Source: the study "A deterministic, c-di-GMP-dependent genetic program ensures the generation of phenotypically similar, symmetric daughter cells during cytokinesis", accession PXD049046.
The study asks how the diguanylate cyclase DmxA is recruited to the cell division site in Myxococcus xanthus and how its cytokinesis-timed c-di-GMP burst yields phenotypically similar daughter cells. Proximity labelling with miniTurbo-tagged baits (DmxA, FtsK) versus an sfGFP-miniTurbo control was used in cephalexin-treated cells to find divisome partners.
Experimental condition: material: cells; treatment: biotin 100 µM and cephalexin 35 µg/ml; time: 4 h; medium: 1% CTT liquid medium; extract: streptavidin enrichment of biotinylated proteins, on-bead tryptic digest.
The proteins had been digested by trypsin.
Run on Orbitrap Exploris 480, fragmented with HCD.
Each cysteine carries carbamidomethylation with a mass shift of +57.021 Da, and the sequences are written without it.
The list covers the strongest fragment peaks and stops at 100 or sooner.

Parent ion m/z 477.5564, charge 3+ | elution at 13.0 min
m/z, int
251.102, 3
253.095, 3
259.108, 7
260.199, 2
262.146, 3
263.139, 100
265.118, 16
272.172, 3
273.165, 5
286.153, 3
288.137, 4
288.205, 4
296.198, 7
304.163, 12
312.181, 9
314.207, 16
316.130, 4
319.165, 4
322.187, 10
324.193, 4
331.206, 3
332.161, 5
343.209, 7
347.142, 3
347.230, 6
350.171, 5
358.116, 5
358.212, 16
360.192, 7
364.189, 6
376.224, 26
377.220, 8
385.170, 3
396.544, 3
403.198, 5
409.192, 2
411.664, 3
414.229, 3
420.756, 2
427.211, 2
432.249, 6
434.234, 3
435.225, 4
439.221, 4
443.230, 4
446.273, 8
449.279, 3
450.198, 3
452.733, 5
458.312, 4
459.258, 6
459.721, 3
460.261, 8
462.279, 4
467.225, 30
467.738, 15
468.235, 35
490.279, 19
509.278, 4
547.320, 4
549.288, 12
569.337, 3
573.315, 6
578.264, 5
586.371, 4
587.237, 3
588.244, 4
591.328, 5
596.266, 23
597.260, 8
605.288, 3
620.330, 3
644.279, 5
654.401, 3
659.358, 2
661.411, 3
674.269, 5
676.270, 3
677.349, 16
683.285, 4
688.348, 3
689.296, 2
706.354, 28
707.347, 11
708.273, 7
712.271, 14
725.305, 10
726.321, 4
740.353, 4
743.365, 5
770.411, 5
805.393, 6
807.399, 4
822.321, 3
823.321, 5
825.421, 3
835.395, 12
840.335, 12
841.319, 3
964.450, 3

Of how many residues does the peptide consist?
Peptide length = 11 residues.

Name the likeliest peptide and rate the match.
SRVFTDEEYER, probability 0.99

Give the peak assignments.
286.15 is y2-H2O+; 304.16 is y2+; 343.21 is b3+; 409.19 is b7-H2O++; 411.66 is y6-H2O++; 450.20 is y3-NH3+; 467.23 is y3+; 490.28 is b4+; 573.32 is b5-H2O+; 578.26 is y4-H2O+; 591.33 is b5+; 596.27 is y4+; 688.35 is b6-H2O+; 706.35 is b6+; 725.31 is y5+; 807.40 is a7+; 822.32 is y6-H2O+; 823.32 is y6-NH3+; 835.40 is b7+; 840.34 is y6+; 964.45 is b8+
Likely also present: QFGASDSLK/2 at m/z 476.74, with 260.20 is y2+; 347.23 is y3+; 549.29 is y5+; 620.33 is y6+; 677.35 is y7+